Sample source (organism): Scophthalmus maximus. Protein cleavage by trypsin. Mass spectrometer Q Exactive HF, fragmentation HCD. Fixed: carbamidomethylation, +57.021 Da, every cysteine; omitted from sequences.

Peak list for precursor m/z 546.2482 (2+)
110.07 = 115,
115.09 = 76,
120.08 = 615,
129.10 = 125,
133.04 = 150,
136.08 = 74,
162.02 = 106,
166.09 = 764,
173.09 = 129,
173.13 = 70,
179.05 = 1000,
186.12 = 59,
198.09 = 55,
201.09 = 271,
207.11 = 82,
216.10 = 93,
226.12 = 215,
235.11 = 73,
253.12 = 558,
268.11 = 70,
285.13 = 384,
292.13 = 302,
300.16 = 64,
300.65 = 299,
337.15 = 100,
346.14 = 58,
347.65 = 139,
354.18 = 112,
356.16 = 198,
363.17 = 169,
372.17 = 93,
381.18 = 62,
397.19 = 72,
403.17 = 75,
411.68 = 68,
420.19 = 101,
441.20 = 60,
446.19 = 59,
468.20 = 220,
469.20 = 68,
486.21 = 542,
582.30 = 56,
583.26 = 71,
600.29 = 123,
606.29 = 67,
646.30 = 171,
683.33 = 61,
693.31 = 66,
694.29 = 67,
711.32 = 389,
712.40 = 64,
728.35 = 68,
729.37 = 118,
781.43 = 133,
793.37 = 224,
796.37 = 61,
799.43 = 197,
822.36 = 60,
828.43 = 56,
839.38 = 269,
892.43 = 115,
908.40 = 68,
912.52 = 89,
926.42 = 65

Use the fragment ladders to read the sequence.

For precursor m/z 546.2482 and charge 2+: neutral mass 1090.482 Da.

From the C-terminus, the y series, with water plus one proton (19.018) as its origin:
y1 166.09: +147.07 = F
y2 253.12: +87.03 = S
y3 381.18: +128.06 = Q
y5 606.29: +225.11 = perhaps P + Q (order unknown)
Intact peptide (MH+) less the final y ion: 485.20 = residues not identified by this step

We read the b series from the N-terminus, starting from a proton (1.007):
b2 285.13: +284.12 = perhaps F + H (order unknown)
b3 372.17: +87.04 = S
b4 486.21: +114.04 = N
b5 583.26: +97.05 = P
b6 711.32: +128.06 = Q
b7 839.38: +128.06 = Q
b8 926.42: +87.04 = S
Gap between the last b ion and the whole peptide (MH+, less water): 147.06 = F

These steps get as far as [284.12 Da]SNPQQSF, leaving the gaps open.

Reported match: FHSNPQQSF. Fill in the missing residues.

284.12 Da is FH, whose residues add up to 284.127.
Calculated mass 1090.483 Da; observed 1090.482 Da.

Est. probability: 0.99
Identified fragments: y1 166.09; y2 253.12; y3 381.18; y5 606.29; b2 285.13; b3 372.17; b4 486.21; b5 583.26; b5^2 292.13; b6 711.32; b6^2 356.16; b7 839.38; b7^2 420.19; b8 926.42; y2-H2O 235.11; y3-H2O 363.17; b4-H2O 468.20; b6-H2O 693.31; b6-NH3 694.29; b6-NH3^2 347.65; b7-NH3 822.36; b7-NH3^2 411.68; b8-H2O 908.40; a6 683.33; internal QS-H2O 198.09; internal QS 216.10; internal PQ 226.12; internal PQQ 354.18; imm. H 110.07; imm. F 120.08